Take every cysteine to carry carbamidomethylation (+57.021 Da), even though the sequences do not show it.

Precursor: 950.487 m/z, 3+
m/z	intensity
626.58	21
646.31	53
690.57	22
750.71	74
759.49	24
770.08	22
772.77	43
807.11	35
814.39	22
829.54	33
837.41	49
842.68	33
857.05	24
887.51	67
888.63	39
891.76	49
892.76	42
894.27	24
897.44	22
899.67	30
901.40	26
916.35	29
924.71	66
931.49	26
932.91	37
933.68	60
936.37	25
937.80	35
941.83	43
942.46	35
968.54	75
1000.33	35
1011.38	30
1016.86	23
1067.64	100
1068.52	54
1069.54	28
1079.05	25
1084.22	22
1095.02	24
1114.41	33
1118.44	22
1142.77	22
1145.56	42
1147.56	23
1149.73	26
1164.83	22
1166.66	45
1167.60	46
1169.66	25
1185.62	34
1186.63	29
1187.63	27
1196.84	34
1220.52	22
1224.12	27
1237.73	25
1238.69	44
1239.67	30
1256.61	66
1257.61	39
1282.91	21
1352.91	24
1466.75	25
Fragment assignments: {"b14++": 750.71, "b15++": 807.11, "b8": 829.54, "y7": 837.41, "b16++": 842.68, "b18++": 941.83, "y8": 968.54, "y18++": 1011.38, "y9": 1067.64, "y9 13C": 1068.52, "b21++": 1145.56, "y10-NH3": 1149.73, "y10": 1166.66, "b11-H2O": 1167.60, "b11": 1185.62, "b11 13C": 1186.63, "y22++": 1196.84, "y11": 1237.73, "b12": 1256.61, "b12 13C": 1257.61}
Peptide: SRVDANADDQIAKDLAVVMFETATLR
Assignment confidence: almost certain
Theoretical neutral mass: 2848.4389 Da; Share of listed intensity explained: 40%; Source protein: Glucose-regulated protein 94 (GRP94, A5LGG7); Organism: Magallana gigas; Stretches of unproven order: S1-D4, A5-D8, D9-I11, K13-D14, F20-E21, T22-R26

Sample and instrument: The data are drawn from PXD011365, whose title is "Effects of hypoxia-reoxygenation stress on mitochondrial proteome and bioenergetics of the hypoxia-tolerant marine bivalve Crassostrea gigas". The biological source of the sample is Magallana gigas. Conditions of this sample: material: gill mitochondria; extract: phosphoprotein-enriched mitochondrial proteins. Digestion was done with trypsin. Fragmented by CID. Expect fragment mass errors of up to 0.5 m/z.